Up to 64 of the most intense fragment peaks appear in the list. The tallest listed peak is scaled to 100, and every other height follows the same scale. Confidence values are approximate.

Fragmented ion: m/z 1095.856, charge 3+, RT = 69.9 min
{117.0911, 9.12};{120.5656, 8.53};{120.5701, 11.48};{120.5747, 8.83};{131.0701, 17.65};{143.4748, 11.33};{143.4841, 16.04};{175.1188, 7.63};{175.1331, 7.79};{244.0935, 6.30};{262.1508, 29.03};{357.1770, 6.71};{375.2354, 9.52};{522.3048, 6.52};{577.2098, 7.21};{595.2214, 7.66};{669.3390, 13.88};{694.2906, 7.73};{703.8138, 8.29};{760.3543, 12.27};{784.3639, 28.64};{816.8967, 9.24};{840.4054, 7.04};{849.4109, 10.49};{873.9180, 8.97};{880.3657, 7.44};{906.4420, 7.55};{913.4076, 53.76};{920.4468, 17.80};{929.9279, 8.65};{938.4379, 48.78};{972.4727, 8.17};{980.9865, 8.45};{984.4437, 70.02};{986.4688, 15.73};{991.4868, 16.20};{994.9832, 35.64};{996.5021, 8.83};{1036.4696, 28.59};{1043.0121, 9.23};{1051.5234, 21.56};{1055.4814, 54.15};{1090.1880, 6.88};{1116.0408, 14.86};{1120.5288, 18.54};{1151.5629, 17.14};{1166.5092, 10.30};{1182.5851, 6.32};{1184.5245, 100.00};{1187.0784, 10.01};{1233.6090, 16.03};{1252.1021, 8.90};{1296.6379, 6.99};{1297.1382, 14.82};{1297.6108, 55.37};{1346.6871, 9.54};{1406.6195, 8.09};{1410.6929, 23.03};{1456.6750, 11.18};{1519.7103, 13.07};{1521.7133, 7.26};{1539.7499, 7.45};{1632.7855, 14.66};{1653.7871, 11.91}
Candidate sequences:
* SM(ox)C(cam)SLVWRPSADILNELIEAAEDM(ox)FISR (prob. 99%)
Formula: C141H225N37O47S3 | Monoisotopic mass: 3284.5516 Da | Share of listed intensity explained: 86% | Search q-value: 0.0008 | Organism: Caenorhabditis elegans | Precursor neutral mass: 3284.546 Da | Order not fixed by the main ion series: S1-L5, P9-D12
Ions assigned: 175.1188 (y1), 244.0935 (NE internal), 262.1508 (y2), 357.1770 (LNE internal), 375.2354 (y3), 522.3048 (y4), 577.2098 (b5-H2O), 595.2214 (b5), 669.3390 (y5), 694.2906 (b6), 703.8138 (b12 2+), 760.3543 (b13 2+), 784.3639 (y6), 816.8967 (b14 2+), 849.4109 (y7-CH4SO), 873.9180 (b15 2+), 880.3657 (b7), 913.4076 (y7), 920.4468 (y8-CH4SO), 929.9279 (b16-NH3 2+), 938.4379 (b16 2+), 972.4727 (b8-CH4SO), 984.4437 (y8), 986.4688 (b17-NH3 2+), 991.4868 (y9-CH4SO), 994.9832 (b17 2+), 1036.4696 (b8), 1043.0121 (b18-NH3 2+), 1051.5234 (b18 2+), 1055.4814 (y9), 1090.1880 (prec-NH3 3+), 1116.0408 (b19 2+), 1120.5288 (y10-CH4SO), 1151.5629 (b20 2+), 1166.5092 (y10-H2O), 1184.5245 (y10), 1187.0784 (b21 2+), 1233.6090 (y11-CH4SO), 1296.6379 (y22 2+), 1297.1382 (y22 2+ iso1), 1297.6108 (y11), 1346.6871 (y12-CH4SO), 1406.6195 (b12), 1410.6929 (y12), 1519.7103 (b13), 1521.7133 (y13-H2O), 1632.7855 (b14), 1653.7871 (y14)

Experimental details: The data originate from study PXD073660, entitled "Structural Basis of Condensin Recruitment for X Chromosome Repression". Sample origin: Caenorhabditis elegans. Proteins were cut into peptides with trypsin. The mass spectrometer was Orbitrap Ascend.